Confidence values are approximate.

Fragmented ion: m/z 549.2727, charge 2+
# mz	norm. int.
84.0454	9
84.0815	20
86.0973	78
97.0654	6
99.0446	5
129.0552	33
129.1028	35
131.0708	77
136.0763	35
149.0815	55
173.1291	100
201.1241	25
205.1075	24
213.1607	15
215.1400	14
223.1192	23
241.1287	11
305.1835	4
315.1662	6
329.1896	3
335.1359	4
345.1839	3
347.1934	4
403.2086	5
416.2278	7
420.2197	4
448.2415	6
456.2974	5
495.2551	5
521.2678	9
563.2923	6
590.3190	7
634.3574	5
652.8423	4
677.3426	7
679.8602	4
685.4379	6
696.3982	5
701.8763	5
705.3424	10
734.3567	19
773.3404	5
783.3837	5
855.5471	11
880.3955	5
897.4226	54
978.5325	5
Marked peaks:
y(3): 329.1896
y(4): 416.2278
y(5): 563.2923
y(6): 677.3426
y(7): 734.3567
y(8): 897.4226
b(2): 201.1241
y(8)-17: 880.3955
a(2): 173.1291
YGN internal: 335.1359
imm. Y: 136.0763
Hits:
  TVYGNFSGPR	99%
Theoretical neutral mass: 1096.5302 Da
Precursor error: +0.6 ppm
Explained intensity: 33%
From protein: Splicing factor 3B subunit 3, putative (PF3D7_1234800, Q8I574)
Position in protein: 18-27
Organism: Plasmodium falciparum

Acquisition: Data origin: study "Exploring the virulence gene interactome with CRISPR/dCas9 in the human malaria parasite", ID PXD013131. Organism of origin: Plasmodium falciparum 3D7. Experimental condition: strain: 3D7. The proteins were cleaved with trypsin. Mass spectrometer Q Exactive HF-X, fragmentation HCD.